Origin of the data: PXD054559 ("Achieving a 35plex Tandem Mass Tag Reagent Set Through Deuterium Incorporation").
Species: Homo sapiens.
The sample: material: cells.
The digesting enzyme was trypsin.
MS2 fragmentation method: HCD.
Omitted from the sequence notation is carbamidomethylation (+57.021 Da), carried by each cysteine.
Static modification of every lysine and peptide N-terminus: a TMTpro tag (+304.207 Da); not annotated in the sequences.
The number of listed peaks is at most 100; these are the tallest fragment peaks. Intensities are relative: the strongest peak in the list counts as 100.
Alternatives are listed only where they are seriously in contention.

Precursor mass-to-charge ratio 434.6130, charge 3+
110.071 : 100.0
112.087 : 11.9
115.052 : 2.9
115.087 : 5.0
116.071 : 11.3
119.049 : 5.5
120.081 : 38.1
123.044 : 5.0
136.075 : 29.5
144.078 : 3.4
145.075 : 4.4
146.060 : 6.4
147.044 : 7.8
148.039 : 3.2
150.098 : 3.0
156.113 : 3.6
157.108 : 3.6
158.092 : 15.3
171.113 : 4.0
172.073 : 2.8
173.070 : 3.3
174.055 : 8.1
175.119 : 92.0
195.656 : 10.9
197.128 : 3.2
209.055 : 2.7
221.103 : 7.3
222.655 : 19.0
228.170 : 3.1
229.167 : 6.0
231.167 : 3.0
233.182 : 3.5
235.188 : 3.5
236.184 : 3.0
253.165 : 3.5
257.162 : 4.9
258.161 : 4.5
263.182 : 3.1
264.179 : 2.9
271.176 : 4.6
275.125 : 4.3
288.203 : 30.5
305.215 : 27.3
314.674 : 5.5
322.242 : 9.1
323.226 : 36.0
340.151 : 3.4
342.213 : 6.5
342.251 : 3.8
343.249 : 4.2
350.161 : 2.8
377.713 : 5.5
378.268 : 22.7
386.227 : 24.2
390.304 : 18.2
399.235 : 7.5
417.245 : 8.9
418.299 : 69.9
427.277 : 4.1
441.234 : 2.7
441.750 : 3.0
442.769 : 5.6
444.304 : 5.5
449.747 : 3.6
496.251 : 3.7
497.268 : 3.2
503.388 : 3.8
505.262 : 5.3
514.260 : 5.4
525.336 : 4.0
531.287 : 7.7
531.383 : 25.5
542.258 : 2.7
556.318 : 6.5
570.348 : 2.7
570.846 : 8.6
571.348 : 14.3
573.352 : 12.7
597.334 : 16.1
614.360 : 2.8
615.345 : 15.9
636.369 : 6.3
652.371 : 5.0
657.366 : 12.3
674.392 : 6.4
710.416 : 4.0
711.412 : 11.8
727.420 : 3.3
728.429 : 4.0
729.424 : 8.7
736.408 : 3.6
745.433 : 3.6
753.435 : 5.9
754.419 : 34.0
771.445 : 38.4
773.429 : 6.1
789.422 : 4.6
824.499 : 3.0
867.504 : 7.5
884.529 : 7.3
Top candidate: LIPTELRR (confidence 0.98)
Modifications: only the fixed ones
Molecular formula: C52[13C]7H105N15[15N]2O15
Calculated mass: 1300.8152 Da
Precursor error: +1.5 ppm
Share of listed intensity explained: 44%
Organism: Homo sapiens
Residues whose order the peaks leave open: T4-E5, L6-R7
Annotated peaks:
| m/z | ion |
|---|---|
| 175.12 | y1 |
| 418.30 | b1 |
| 771.45 | y6 |
| 754.42 | y6-17 |
| 305.22 | tag ion |
| 531.38 | b2 |
| 386.23 | y6^2 |
| 222.66 | y3^2 |
| 390.30 | a1 |
| 597.33 | PTELR internal |
| 158.09 | y1-17 |
| 657.37 | y5-17 |
| 112.09 | immonium R-17 |
| 399.24 | ELR internal |
| 867.50 | y7-17 |
| 884.53 | y7 |
| 556.32 | y4-17 |
| 674.39 | y5 |
| 753.44 | y6-18 |
| 442.77 | y7^2 |
| 377.71 | y6-17^2 |
| 444.30 | y3 |
| 427.28 | y3-17 |
| 503.39 | a2 |
| 157.11 | y1-18 |
| 441.23 | IPTE internal |